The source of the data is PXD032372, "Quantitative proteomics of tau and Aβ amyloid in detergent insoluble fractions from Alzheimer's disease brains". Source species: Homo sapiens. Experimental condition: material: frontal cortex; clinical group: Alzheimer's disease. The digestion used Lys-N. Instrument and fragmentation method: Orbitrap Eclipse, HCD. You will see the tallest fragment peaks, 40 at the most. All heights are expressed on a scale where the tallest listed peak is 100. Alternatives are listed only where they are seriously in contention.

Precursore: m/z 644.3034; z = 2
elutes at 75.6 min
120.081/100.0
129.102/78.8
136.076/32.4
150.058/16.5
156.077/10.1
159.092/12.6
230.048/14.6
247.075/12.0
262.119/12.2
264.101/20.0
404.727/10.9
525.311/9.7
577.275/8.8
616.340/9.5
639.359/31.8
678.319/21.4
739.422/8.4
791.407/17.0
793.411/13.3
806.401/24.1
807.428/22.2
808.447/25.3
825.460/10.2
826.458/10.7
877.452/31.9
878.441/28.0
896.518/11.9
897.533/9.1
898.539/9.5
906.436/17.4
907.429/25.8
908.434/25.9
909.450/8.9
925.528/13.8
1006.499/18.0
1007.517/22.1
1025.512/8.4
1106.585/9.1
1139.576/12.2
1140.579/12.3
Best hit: KNALESYAFNM
Reliability: 90%
PTMs: none | Formula: C57H86N14O18S | Calculated mass: 1286.5965 Da | Mass error: -3.3 ppm | Explained intensity: 32% | Bonds covered: 4 of 10 | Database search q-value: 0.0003
Peak labels:
120.081	imm(F)
136.076	imm(Y)
150.058	y1+
247.075	y2-NH3+
264.101	y2+
806.401	b7+
877.452	b8+
1006.499	b9-H2O+